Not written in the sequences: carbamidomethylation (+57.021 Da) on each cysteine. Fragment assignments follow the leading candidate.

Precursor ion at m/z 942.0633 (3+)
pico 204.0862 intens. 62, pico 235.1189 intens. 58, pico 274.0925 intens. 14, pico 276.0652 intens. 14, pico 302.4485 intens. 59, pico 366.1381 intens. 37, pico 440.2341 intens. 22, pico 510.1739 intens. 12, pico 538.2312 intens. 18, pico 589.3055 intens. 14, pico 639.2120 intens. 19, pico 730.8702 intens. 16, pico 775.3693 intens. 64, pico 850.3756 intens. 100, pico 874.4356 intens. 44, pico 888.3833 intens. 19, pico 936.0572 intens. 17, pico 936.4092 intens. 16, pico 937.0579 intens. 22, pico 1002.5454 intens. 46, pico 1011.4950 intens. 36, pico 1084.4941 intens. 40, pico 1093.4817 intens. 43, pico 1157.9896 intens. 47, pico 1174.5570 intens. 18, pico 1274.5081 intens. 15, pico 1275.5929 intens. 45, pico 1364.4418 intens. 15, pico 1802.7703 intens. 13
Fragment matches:
int. PH: 235.1189
b2: 276.0652
b4: 510.1739
y4: 589.3055
b5: 639.2120
y12 2+: 730.8702
y6: 775.3693
y21 3+: 850.3756
y7: 874.4356
p-H2O 3+: 936.0572
y8: 1011.4950
y18 2+: 1093.4817
y19 2+: 1157.9896
y9: 1174.5570
y10: 1275.5929
b11: 1364.4418
Best candidate: CDPHEATCYDDGKTYHVGEQWQK, 90%
Mods: only the fixed ones | Chemical formula: C120H170N34O42S2 | Monoisotopic mass: 2823.1653 Da | Source protein: Fibronectin (FN1, P02751) | Measured neutral mass: 2823.168 Da

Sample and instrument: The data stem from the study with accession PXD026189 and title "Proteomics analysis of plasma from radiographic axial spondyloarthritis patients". Sample species: Homo sapiens. Sample conditions: material: depleted plasma; treatment: adalimumab; clinical group: axial spondyloarthritis, non-responder. The proteins underwent trypsin digestion. Instrument = Q Exactive HF.